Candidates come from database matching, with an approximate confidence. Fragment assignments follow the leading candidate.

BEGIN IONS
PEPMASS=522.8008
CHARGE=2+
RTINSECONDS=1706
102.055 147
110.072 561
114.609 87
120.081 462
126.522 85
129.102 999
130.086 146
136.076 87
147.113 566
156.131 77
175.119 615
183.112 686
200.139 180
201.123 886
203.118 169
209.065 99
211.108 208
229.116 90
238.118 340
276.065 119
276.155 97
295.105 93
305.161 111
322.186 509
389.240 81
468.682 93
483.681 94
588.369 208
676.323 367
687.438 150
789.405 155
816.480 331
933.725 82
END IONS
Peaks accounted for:
- a1, 102.055
- y1-H2O, 129.102
- y1-NH3, 130.086
- y1, 147.113
- a2, 201.123
- b2-H2O, 211.108
- b2, 229.116
- y2, 276.155
- y3, 389.240
- y5, 588.369
- y6, 687.438
- y7, 816.480
Peptide candidates:
  EVEVAKLEK - confident, 99%
Theoretical neutral mass: 1043.5863 Da
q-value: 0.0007
From protein: Ankycorbin (RAI14, Q9P0K7)
Residues: 762-770
Organism: Homo sapiens

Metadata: The sample was sourced from Homo sapiens. Recorded for this sample: run type: fraction series; material: kidney cortex biopsy, pooled; fraction: gel slice 07. The proteins were cleaved with trypsin. Data were collected on Q Exactive HF.